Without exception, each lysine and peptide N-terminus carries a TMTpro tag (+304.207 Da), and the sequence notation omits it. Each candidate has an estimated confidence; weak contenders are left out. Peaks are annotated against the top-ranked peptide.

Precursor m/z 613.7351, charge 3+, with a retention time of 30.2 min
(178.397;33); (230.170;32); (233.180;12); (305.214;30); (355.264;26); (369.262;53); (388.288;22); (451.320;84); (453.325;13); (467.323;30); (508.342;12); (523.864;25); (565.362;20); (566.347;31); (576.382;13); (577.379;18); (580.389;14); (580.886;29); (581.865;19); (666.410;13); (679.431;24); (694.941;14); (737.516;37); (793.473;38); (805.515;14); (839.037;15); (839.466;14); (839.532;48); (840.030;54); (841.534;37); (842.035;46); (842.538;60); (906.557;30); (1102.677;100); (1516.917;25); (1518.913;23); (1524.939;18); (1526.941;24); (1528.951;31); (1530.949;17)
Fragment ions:
ion	m/z
y1	451.320
y2	566.347
y3	679.431
y4	793.473
y5	906.557
y7	1102.677
b1	737.516
b1++	369.262
b3++	467.323
b4++	523.864
b5++	580.886
b7++	694.941
tag ion	305.214
Call: KPVLNLDK (confidence 0.99)
Formula: C66[13C]21H150N14[15N]6O21
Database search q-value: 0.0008
Protein match: Large ribosomal subunit protein uL15 (RPL28, P02406)
Residues: 70-77
Protein's organism: Saccharomyces cerevisiae
Neutral mass: 1838.183 Da
Stretches of unproven order: P2-V3

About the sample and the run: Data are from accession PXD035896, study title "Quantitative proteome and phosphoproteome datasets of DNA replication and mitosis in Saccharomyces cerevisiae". Sample: Saccharomyces cerevisiae. Recorded for this sample: strain: W303; material: cells; genotype: wild type; medium: YEPD (yeast extract, peptone, glucose); method: TMT isobaric labelling. Proteolysis was carried out with trypsin. Fragmentation was carried out by HCD.